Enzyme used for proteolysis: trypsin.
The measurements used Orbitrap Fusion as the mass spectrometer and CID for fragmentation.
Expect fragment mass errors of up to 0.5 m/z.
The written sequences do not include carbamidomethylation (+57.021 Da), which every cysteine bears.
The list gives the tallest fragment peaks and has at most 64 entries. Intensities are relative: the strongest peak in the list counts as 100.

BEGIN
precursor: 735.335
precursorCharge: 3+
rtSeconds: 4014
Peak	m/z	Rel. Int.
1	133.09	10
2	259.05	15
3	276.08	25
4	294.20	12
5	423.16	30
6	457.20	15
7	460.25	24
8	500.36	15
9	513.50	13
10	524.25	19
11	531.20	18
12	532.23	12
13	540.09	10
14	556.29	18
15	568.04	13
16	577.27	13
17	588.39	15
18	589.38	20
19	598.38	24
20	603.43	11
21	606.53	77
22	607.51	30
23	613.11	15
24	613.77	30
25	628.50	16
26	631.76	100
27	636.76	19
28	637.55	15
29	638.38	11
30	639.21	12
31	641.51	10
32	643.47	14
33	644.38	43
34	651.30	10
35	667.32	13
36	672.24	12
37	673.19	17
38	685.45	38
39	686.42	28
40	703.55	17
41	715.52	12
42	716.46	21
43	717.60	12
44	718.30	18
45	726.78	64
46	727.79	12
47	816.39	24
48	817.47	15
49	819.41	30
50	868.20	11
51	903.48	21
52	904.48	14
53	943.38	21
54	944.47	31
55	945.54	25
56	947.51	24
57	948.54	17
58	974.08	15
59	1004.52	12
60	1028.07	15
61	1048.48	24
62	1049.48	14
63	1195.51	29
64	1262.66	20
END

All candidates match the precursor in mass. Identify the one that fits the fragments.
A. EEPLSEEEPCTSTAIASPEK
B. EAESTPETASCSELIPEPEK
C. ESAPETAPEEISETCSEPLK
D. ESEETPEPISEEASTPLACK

Option A. Totals of matched b and y ions: 14 for A, 2 for B, 1 for C and 3 for D.

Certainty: 99%
Peak labels: b2 259.05 | y2 276.08 | y4 460.25 | y5 531.20 | b5 556.29 | y12^2+ 631.76 | y6 644.38 | b11^2+ 651.30 | b6-H2O 667.32 | b6 685.45 | y7 715.52 | y8 816.39 | y8 13C 817.47 | y9 903.48 | y9 13C 904.48 | b8 943.38 | y10 1004.52